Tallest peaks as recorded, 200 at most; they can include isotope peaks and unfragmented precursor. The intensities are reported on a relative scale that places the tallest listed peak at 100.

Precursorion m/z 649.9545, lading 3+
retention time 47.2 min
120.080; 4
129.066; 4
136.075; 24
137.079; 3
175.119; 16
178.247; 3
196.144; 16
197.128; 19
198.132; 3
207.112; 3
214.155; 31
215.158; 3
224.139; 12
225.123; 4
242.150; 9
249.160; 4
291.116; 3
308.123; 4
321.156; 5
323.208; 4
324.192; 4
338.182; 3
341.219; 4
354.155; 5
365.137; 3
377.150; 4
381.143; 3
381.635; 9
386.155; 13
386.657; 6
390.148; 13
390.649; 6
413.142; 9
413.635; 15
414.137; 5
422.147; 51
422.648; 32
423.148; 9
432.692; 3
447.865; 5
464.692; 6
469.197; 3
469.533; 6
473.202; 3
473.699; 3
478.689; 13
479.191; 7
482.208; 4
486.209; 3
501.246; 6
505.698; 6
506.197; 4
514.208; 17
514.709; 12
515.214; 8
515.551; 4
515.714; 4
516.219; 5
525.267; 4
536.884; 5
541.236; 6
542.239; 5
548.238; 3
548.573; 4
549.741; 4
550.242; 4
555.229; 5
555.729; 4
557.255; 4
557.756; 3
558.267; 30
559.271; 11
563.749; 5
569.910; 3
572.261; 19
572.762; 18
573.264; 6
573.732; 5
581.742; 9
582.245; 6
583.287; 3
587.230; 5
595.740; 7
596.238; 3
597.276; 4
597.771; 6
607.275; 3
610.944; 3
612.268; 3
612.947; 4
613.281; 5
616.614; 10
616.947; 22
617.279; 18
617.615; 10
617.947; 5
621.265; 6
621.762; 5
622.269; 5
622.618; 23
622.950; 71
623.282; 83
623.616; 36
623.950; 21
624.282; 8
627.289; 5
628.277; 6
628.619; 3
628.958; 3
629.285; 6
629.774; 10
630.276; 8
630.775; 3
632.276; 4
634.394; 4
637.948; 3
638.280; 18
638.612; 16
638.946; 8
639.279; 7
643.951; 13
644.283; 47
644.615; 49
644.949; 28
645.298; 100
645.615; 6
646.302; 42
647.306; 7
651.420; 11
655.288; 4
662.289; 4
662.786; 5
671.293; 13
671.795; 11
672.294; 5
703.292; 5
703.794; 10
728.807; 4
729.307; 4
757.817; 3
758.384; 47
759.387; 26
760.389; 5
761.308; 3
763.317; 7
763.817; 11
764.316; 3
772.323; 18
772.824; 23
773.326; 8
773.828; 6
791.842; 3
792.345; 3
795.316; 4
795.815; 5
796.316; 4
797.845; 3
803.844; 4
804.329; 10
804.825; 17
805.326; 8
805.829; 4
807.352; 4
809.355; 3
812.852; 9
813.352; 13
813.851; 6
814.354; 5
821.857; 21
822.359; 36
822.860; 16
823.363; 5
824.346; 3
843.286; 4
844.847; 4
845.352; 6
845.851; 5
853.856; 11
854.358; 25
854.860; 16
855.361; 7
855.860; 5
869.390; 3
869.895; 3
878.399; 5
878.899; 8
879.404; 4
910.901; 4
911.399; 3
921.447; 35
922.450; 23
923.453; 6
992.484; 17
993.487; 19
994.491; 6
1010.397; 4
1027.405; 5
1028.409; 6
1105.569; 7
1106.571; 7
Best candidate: QLVSDM(+15.99)DLAYLSGYYR with a calcium ion in place of two protons (+37.947 Da) (unlocalised) - 90%
Neutral mass: 1946.842 Da
Assignments: y1 = 175.119, y2 = 338.182, y3 = 501.246, y4 = 558.267, y5 = 645.298, y6 = 758.384, y7 = 921.447, y8 = 992.484, y9 = 1105.569, y10++ = 629.774, y11++ = 703.292, y13++ = 804.329, y14++ = 853.856, b2 = 242.150, b3 = 341.219, b7 = 843.286, b9 = 1027.405, y2-NH3 = 321.156, y4-NH3 = 541.236, y5-H2O = 627.289, y5-NH3 = 628.277, y10-NH3++ = 621.265, y11-CH4SO++ = 671.293, y13-CH4SO++ = 772.323, y13-H2O++ = 795.316, y13-NH3++ = 795.815, y14-CH4SO++ = 821.857, y14-H2O++ = 844.847, b2-H2O = 224.139, b2-NH3 = 225.123, b3-H2O = 323.208, b3-NH3 = 324.192, b5-H2O = 525.267, a2 = 214.155, precursor-CH4SO+++ = 628.619, precursor-H2O+++ = 643.951, precursor-NH3+++ = 644.283, int(SGY) = 308.123, immonium Y = 136.075, immonium Y isotope = 137.079, a2 isotope = 215.158, y4 isotope = 559.271, y10-NH3++ isotope = 621.762, y10-NH3++ 2nd isotope = 622.269, precursor-CH4SO+++ isotope = 628.958, y10++ isotope = 630.276, y10++ 2nd isotope = 630.775, precursor-NH3+++ isotope = 644.615, precursor-NH3+++ 2nd isotope = 644.949, y5 isotope = 646.302, y5 2nd isotope = 647.306, y11-CH4SO++ isotope = 671.795, y11-CH4SO++ 2nd isotope = 672.294, y6 isotope = 759.387, y6 2nd isotope = 760.389, y13-CH4SO++ isotope = 772.824, y13-CH4SO++ 2nd isotope = 773.326, y13-CH4SO++ 3rd isotope = 773.828, y13-NH3++ isotope = 796.316, y13++ isotope = 804.825, y13++ 2nd isotope = 805.326, y13++ 3rd isotope = 805.829, y14-CH4SO++ isotope = 822.359, y14-CH4SO++ 2nd isotope = 822.860, y14-CH4SO++ 3rd isotope = 823.363, y14-H2O++ isotope = 845.352, y14-H2O++ 2nd isotope = 845.851, y7 isotope = 922.450, y7 2nd isotope = 923.453, y8 isotope = 993.487, y8 2nd isotope = 994.491, y9 isotope = 1106.571

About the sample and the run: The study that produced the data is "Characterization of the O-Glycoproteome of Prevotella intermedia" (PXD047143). Sample organism: Prevotella intermedia ATCC 25611 = DSM 20706. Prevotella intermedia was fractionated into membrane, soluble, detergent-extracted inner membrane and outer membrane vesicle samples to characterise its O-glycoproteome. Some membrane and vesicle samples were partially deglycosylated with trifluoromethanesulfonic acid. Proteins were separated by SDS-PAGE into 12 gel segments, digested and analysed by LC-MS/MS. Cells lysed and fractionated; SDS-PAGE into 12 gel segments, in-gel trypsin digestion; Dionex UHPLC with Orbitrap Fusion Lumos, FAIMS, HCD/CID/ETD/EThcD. Sample details: strain: ATCC 25611. enzyme=trypsin. MS instrument: Orbitrap Fusion Lumos.